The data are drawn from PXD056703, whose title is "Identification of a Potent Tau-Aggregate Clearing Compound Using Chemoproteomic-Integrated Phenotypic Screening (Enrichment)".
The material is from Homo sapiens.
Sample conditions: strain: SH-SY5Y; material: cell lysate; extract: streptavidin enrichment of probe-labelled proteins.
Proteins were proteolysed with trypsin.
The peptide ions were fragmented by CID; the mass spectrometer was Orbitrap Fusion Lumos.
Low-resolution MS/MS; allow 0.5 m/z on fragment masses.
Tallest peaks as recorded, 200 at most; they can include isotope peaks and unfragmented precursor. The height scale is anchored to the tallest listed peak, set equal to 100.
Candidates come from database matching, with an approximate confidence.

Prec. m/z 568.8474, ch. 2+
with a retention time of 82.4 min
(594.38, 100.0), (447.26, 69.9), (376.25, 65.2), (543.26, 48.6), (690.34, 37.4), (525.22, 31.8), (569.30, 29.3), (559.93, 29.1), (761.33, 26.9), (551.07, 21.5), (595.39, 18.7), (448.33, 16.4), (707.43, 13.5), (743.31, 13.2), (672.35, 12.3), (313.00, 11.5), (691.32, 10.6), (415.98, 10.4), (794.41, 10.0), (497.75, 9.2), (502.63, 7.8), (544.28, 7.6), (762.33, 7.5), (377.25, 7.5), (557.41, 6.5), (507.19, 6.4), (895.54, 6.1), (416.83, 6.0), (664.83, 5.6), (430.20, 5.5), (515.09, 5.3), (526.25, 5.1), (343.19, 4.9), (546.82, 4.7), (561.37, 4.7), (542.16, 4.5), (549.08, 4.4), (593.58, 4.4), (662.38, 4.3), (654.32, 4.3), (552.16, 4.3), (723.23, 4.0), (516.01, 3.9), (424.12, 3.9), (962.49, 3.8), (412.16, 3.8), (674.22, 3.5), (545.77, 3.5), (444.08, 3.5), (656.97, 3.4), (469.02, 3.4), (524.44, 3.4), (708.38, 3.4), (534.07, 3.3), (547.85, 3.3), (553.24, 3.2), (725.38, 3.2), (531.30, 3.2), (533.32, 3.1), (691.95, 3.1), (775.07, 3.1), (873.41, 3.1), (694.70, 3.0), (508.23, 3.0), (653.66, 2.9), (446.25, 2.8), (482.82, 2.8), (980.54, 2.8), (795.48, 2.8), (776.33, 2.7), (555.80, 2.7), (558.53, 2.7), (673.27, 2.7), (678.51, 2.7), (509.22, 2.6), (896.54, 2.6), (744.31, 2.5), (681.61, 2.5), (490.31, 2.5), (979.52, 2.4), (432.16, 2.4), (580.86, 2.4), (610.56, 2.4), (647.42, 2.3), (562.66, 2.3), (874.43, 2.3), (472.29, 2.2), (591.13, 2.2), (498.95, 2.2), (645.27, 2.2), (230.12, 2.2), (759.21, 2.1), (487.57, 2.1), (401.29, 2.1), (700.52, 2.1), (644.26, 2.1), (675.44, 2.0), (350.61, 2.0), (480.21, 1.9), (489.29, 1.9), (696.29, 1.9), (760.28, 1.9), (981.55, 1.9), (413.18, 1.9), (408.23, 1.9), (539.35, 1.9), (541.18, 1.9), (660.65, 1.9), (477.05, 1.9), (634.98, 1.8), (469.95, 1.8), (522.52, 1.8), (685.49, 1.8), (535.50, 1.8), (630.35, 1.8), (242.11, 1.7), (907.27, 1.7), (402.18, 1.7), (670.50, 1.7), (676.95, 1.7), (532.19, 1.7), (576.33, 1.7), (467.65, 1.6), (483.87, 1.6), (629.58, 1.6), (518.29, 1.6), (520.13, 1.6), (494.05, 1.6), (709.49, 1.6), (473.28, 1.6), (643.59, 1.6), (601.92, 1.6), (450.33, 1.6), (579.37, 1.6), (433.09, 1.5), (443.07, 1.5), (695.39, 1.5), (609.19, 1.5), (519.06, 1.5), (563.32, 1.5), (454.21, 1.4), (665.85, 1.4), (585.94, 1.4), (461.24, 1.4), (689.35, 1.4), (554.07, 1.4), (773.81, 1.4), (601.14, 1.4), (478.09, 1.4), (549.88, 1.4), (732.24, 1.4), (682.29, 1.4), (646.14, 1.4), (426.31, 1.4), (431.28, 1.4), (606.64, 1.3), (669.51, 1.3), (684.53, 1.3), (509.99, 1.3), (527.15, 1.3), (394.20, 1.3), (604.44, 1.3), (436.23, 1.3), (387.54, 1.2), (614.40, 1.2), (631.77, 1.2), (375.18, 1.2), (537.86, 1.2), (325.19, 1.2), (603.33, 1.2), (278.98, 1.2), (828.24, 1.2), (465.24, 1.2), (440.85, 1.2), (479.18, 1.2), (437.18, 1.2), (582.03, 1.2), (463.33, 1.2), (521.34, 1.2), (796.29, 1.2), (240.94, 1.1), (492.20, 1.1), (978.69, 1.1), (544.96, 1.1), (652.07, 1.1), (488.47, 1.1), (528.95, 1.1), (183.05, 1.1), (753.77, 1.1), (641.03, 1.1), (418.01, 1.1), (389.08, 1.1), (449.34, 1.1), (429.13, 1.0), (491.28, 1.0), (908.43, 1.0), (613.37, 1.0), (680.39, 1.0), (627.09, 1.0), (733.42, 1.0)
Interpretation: AAVTSLFAK(+229.16)
Match confidence: near certain
Formula: C50[13C]4H90N11[15N]O14
Theoretical neutral mass: 1135.6804 Da
Intensity explained: 56%
Taxon: Bos taurus
Observed mass: 1135.680 Da
Residues the ladder does not order: none
What each peak is: [(594.38, "y3"), (447.26, "y2"), (376.25, "y1"), (543.26, "b6"), (690.34, "b7"), (525.22, "b6-H2O"), (559.93, "prec-H2O++"), (761.33, "b8"), (595.39, "y3 13C"), (448.33, "y2 13C"), (707.43, "y4"), (743.31, "b8-H2O"), (672.35, "b7-H2O"), (691.32, "b7 13C"), (794.41, "y5"), (497.75, "y7++"), (544.28, "b6 13C"), (762.33, "b8 13C"), (377.25, "y1 13C"), (895.54, "y6"), (526.25, "b6-H2O 13C"), (343.19, "b4"), (412.16, "b5-H2O"), (708.38, "y4 13C"), (795.48, "y5 13C"), (673.27, "b7-H2O 13C"), (896.54, "y6 13C"), (744.31, "b8-H2O 13C")]